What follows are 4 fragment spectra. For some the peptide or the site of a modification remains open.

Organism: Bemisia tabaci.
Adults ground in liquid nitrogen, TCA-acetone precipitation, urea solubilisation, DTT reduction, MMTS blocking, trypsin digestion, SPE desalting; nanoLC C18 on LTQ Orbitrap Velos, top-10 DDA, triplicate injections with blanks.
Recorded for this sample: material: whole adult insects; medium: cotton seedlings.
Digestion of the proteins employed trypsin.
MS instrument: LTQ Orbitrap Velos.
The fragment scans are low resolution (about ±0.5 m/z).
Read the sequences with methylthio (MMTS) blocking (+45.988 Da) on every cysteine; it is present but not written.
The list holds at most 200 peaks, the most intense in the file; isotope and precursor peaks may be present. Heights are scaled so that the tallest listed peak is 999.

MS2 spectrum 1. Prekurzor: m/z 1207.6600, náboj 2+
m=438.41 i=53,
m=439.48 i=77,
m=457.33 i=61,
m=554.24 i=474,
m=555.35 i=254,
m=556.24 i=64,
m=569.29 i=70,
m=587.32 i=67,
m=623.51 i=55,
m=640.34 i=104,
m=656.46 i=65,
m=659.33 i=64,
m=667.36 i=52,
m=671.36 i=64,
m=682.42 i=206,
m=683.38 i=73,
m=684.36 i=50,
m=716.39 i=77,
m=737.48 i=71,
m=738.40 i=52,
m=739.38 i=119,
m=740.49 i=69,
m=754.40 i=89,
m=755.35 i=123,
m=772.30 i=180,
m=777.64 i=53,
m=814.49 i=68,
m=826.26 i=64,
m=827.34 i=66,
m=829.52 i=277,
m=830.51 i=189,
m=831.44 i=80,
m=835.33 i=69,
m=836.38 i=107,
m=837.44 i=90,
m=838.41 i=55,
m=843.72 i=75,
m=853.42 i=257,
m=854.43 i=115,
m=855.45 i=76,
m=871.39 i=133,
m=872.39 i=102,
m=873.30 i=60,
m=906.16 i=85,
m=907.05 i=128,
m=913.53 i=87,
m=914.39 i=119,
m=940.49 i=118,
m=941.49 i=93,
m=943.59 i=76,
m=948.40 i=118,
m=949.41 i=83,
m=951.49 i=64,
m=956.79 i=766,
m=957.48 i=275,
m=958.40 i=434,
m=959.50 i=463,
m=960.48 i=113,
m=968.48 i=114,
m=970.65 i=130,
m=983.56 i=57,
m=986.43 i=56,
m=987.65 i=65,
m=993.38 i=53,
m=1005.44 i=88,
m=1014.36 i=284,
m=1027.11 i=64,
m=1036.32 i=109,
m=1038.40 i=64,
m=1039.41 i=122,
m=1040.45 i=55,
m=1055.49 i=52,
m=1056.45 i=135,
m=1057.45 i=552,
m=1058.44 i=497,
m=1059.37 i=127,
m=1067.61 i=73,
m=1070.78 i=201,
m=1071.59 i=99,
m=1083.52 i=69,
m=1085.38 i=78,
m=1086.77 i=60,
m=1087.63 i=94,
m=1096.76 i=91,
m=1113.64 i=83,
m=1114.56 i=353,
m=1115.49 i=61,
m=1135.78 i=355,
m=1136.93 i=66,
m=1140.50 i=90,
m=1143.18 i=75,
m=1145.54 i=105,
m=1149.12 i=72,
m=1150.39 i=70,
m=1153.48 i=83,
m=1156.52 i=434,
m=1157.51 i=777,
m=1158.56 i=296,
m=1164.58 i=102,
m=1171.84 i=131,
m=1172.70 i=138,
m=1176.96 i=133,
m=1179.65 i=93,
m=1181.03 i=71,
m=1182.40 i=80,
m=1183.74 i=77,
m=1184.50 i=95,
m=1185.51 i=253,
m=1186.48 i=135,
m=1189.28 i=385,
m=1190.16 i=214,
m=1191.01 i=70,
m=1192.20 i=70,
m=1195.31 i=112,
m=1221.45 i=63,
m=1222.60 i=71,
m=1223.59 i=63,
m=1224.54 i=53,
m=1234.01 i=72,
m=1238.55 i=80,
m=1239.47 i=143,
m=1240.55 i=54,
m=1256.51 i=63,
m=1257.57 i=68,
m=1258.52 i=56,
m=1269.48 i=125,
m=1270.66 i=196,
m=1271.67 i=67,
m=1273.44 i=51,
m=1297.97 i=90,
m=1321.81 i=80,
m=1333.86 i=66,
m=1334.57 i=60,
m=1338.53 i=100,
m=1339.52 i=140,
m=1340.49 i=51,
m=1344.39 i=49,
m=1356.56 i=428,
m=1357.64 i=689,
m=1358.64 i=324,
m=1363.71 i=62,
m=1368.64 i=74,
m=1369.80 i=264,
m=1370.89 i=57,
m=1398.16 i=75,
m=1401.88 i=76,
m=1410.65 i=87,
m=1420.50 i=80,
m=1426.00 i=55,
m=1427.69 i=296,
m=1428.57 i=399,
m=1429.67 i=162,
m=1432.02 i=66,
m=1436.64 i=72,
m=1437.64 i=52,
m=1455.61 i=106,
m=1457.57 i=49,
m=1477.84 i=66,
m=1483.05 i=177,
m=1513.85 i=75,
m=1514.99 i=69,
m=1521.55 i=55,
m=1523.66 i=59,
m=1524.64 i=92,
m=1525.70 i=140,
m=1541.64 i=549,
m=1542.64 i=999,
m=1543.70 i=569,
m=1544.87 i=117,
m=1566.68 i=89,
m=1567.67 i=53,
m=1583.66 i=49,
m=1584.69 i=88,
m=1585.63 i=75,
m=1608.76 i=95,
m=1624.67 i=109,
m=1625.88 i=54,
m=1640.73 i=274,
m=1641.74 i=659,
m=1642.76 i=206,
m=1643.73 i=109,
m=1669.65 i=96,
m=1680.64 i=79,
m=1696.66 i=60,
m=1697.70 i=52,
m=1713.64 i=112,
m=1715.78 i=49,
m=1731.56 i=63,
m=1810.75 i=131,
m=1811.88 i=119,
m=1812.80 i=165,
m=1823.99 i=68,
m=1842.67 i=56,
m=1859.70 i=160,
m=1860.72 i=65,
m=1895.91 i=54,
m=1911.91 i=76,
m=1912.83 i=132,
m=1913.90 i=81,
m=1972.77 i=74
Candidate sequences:
  ANSIDTGLVN(deam)ASIVVEFKPNVPK via the M+1 peak | fairly confident, 85%
  ANSIDTGLVNASIVVEFKPN(deam)VPK via the M+1 peak | doubtful, 5%
Explained intensity: 33%
Peak annotations for the first candidate:
| m/z | ion |
|---|---|
| 554.24 | y5 |
| 682.42 | y6 |
| 958.40 | y8 |
| 1057.45 | y9 |
| 1156.52 | y10 |
| 1269.48 | y11 |
| 1427.69 | y13 |
| 1542.64 | y14 |
| 1641.74 | y15 |
| 1811.88 | y17 |
| 1912.83 | y18 |
| 956.79 | y18^2+ |
| 1114.56 | y21^2+ |
| 772.30 | b8 |
| 871.39 | b9 |
| 986.43 | b10 |
| 1257.57 | b13 |
| 1455.61 | b15 |
| 1584.69 | b16 |
| 1859.70 | b18 |
| 1410.65 | y13-17 |
| 1525.70 | y14-17 |
| 1895.91 | y18-17 |
| 1039.41 | b11-18 |
| 1239.47 | b13-18 |
| 1338.53 | b14-18 |
| 1339.52 | b14-17 |
| 1566.68 | b16-18 |
| 1713.64 | b17-18 |
| 1356.56 | b14 or y12 |
| 683.38 | y6 isotope |
| 1258.52 | b13 isotope |
| 1340.49 | b14-17 isotope |
| 1543.70 | y14 isotope |
| 1585.63 | b16 isotope |
| 1642.76 | y15 isotope |
| 1812.80 | y17 isotope |
| 1860.72 | b18 isotope |
| 1913.90 | y18 isotope |

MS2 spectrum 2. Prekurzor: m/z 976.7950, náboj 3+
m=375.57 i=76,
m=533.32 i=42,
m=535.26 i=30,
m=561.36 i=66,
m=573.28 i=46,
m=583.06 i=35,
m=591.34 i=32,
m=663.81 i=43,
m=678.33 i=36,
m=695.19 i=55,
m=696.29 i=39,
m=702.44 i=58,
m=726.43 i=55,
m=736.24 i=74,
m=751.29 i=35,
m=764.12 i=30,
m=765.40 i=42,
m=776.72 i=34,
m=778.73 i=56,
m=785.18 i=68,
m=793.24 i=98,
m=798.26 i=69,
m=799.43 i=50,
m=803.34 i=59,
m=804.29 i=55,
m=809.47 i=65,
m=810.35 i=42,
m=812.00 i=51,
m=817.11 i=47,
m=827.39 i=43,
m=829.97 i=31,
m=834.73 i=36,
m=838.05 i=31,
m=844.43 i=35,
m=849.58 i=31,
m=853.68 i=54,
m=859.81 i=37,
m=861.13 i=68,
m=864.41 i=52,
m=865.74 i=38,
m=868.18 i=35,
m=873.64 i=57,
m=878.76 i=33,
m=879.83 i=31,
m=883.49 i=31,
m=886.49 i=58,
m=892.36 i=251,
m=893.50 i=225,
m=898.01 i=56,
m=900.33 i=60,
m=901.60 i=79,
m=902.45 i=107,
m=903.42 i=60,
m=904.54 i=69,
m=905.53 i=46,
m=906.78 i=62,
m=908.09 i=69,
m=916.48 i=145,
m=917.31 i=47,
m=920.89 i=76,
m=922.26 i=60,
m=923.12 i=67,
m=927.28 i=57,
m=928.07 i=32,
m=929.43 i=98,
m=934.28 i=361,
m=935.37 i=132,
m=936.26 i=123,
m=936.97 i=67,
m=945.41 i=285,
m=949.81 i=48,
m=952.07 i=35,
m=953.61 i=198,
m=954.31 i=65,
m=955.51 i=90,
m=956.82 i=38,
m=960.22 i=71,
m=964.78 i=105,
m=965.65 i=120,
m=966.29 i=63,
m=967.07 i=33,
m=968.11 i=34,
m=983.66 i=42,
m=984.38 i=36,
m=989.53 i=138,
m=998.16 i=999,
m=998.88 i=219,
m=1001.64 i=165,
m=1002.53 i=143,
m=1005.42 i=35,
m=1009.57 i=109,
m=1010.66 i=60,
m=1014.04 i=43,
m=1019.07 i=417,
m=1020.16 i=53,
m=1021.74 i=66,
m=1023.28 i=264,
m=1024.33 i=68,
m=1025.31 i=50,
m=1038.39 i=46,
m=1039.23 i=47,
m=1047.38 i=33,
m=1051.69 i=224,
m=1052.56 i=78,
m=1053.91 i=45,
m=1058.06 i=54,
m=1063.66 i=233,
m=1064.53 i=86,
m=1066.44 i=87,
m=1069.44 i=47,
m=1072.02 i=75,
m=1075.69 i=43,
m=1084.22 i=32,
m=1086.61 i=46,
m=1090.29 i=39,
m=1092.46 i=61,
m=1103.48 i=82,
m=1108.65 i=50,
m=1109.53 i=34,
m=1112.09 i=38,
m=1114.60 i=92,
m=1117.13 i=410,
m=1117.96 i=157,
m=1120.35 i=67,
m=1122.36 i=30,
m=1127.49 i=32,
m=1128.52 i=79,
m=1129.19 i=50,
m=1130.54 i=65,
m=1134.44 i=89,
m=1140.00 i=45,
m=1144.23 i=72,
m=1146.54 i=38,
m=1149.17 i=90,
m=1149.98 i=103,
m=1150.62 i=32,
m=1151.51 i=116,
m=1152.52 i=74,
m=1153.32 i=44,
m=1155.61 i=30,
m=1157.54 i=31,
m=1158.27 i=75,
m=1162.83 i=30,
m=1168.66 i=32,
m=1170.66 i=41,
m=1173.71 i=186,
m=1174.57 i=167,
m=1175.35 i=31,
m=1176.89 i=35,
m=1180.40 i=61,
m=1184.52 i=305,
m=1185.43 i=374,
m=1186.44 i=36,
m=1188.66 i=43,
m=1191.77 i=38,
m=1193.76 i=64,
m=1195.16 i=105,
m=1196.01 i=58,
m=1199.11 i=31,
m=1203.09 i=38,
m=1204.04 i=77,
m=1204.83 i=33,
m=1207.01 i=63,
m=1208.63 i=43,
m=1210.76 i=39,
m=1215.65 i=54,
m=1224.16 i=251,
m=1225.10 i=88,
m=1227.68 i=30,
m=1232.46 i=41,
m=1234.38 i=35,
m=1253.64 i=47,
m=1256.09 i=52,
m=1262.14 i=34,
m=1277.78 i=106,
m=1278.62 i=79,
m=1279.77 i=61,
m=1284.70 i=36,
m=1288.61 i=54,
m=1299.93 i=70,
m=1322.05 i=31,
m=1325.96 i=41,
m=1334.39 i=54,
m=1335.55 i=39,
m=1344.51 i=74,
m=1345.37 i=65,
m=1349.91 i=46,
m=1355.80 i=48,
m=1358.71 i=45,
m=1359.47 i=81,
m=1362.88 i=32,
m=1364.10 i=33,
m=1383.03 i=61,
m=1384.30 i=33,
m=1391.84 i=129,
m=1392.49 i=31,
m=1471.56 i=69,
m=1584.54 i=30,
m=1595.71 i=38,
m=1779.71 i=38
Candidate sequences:
  VICPTAATMPVTLNN(deam)GFQMPSWFDLK | leaning, 70%
  VICPTAATMPVTLNNGFQ(deam)MPSWFDLK | doubtful, 10%
  VICPTAATMPVTLN(deam)NGFQMPSWFDLK | doubtful, 10%
  anything else | doubtful, 10%
The fragments leave the site open.
Peak annotations for the first candidate:
| m/z | ion |
|---|---|
| 892.36 | y7 |
| 1023.28 | y8 |
| 1151.51 | y9 |
| 1584.54 | y13 |
| 793.24 | y13^2+ |
| 998.16 | y17^2+ |
| 1063.66 | y18^2+ |
| 1149.98 | y20^2+ |
| 1185.43 | y21^2+ |
| 803.34 | b8 |
| 934.28 | b9 |
| 1344.51 | b13 |
| 953.61 | b18^2+ |
| 1019.07 | b19^2+ |
| 1277.78 | b23^2+ |
| 1391.84 | b25^2+ |
| 1134.44 | y9-17 |
| 1195.16 | b22-18^2+ |
| 935.37 | b9 isotope |
| 1024.33 | y8 isotope |
| 1152.52 | y9 isotope |
| 1345.37 | b13 isotope |

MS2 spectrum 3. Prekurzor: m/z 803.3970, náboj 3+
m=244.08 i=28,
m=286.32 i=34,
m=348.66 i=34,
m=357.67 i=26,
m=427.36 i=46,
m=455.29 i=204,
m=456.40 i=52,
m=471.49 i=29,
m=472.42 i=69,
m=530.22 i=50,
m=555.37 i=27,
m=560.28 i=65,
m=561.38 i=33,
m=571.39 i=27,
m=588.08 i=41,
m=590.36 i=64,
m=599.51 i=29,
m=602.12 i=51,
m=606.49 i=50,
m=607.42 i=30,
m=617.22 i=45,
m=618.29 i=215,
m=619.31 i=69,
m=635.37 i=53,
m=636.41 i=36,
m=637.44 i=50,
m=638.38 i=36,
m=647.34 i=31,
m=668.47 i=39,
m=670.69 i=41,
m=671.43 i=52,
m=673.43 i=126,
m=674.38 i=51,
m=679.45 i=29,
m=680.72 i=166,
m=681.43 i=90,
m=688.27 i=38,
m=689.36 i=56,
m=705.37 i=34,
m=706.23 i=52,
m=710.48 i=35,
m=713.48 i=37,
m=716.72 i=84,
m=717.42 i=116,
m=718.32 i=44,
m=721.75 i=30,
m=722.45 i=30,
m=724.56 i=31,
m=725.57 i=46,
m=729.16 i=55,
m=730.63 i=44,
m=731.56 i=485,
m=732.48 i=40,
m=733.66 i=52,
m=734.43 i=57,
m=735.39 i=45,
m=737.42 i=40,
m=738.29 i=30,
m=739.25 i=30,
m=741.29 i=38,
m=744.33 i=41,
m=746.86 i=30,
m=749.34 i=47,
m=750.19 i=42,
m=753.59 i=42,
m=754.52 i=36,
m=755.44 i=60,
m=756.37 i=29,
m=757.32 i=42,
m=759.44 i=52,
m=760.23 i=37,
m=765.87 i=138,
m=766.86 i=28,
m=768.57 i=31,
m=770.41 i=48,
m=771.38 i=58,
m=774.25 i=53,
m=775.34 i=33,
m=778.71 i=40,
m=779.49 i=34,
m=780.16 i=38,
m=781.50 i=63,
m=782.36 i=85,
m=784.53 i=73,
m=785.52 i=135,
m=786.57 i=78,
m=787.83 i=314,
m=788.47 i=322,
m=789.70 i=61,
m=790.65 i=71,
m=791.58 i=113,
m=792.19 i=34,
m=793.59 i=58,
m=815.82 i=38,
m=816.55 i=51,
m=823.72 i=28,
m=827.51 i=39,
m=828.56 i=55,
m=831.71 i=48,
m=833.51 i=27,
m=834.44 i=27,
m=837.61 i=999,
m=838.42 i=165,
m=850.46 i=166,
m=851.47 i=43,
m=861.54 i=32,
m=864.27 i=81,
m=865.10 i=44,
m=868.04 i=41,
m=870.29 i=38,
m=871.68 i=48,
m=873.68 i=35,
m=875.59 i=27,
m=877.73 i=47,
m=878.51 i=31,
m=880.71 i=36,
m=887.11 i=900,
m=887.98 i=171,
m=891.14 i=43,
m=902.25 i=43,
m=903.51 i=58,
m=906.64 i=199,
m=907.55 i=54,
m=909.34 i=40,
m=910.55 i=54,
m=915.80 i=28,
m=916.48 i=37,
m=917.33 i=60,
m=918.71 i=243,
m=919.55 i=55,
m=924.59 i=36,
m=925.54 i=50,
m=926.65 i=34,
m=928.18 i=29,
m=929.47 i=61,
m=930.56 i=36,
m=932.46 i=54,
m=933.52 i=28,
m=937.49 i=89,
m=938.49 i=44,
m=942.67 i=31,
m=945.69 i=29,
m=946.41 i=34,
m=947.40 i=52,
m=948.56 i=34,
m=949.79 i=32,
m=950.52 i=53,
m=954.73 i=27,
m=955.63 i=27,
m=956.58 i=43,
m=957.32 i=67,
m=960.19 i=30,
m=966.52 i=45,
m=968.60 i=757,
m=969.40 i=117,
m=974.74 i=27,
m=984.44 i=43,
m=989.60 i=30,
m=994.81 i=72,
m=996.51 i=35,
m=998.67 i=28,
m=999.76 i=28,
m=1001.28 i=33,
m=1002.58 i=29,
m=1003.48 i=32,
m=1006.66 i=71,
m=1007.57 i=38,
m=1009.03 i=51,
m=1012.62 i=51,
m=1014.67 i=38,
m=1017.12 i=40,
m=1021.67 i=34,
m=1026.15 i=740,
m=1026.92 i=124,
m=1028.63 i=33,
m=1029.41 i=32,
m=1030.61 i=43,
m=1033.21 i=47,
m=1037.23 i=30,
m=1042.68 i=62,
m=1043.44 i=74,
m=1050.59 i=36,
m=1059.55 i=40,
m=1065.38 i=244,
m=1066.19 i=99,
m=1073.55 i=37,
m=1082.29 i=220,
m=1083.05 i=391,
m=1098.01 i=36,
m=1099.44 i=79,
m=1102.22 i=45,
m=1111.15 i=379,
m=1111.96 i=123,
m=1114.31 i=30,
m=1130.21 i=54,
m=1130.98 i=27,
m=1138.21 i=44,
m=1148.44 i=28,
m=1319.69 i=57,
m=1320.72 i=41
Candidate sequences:
  WGLDYVVLTSVDRDDLPDGGSK via the M+1 peak | confident, 99%
Explained intensity: 34%
Peak annotations:
| m/z | ion |
|---|---|
| 560.28 | y6 |
| 673.43 | y7 |
| 788.47 | y8 |
| 680.72 | y13^2+ |
| 731.56 | y14^2+ |
| 787.83 | y15^2+ |
| 837.61 | y16^2+ |
| 887.11 | y17^2+ |
| 968.60 | y18^2+ |
| 1026.15 | y19^2+ |
| 1111.15 | y21^2+ |
| 244.08 | b2 |
| 635.37 | b5 |
| 734.43 | b6 |
| 833.51 | b7 |
| 674.38 | y7 isotope |

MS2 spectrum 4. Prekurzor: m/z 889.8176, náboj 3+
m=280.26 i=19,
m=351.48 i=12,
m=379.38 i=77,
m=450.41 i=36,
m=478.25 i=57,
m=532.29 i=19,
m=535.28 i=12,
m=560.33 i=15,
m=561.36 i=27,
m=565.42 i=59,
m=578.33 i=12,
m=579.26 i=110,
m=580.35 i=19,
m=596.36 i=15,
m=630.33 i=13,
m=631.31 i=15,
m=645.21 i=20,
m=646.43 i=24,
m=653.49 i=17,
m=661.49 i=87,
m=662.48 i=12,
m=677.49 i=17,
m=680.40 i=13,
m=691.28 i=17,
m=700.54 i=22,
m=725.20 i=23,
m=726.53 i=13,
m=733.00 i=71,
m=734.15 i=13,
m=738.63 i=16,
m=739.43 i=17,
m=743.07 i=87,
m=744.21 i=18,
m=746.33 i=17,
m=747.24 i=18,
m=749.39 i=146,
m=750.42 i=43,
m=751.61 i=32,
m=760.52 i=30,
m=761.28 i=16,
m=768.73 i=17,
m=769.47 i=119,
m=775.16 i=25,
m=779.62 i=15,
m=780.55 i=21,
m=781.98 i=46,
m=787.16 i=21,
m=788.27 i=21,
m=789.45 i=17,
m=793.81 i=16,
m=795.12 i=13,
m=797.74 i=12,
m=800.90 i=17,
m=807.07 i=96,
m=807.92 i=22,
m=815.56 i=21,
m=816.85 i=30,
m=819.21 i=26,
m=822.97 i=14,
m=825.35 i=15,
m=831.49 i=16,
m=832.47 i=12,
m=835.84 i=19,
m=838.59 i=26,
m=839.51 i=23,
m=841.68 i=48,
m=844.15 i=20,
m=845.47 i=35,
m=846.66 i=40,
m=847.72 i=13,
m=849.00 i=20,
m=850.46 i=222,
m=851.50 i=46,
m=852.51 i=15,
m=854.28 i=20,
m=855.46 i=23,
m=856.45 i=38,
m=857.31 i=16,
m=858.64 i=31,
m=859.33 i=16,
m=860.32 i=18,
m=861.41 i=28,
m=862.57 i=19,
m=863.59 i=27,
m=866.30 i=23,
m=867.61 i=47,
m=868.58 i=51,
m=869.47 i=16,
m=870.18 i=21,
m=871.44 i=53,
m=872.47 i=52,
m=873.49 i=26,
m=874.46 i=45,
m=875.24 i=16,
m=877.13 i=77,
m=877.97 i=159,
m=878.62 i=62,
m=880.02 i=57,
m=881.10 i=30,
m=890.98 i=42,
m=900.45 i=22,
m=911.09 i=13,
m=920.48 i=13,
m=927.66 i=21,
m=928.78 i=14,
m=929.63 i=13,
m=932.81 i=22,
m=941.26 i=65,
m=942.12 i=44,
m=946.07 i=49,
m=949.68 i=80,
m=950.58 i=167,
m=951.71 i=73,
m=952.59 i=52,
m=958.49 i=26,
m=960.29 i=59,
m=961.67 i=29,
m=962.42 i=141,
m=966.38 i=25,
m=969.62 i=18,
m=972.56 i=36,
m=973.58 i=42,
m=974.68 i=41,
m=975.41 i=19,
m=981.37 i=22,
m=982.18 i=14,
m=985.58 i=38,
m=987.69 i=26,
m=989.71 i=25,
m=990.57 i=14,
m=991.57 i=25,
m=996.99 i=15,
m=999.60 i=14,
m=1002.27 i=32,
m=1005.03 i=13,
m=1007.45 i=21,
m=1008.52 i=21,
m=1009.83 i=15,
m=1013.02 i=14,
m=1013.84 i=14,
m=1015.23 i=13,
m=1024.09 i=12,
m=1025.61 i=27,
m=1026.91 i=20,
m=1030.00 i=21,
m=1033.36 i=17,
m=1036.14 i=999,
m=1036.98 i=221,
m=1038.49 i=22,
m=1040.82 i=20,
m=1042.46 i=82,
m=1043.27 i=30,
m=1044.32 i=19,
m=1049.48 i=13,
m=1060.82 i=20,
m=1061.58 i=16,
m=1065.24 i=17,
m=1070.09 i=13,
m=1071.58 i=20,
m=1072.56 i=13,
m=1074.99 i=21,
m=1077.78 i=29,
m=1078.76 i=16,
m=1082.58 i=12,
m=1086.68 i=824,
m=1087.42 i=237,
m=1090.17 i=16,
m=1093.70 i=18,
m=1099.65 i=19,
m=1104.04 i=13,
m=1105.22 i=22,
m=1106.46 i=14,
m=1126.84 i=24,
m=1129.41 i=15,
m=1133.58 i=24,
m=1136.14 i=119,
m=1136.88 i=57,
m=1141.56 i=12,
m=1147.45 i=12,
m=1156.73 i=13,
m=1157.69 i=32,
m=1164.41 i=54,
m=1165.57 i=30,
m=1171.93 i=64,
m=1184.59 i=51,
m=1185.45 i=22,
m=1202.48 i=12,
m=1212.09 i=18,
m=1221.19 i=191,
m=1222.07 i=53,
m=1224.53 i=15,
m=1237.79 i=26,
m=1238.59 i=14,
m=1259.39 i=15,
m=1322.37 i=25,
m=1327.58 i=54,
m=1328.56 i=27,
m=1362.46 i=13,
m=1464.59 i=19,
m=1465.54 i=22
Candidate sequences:
  QPVAITPAPEVVHYQSVTPSPPPVR via the M+1 peak | confident, 98%
Explained intensity: 40%
Peak annotations:
| m/z | ion |
|---|---|
| 565.42 | y5 |
| 749.39 | y7 |
| 850.46 | y8 |
| 949.68 | y9 |
| 1036.14 | y10 |
| 1136.14 | y21^2+ |
| 1221.19 | y23^2+ |
| 1086.68 | b11-17 |
| 661.49 | b13-18^2+ |
| 743.07 | b14-18^2+ |
| 807.07 | b15-18^2+ |
| 950.58 | b18-18^2+ |
| 1042.46 | b20-18^2+ |
| 750.42 | y7 isotope |
| 851.50 | y8 isotope |
| 1036.98 | y10 isotope |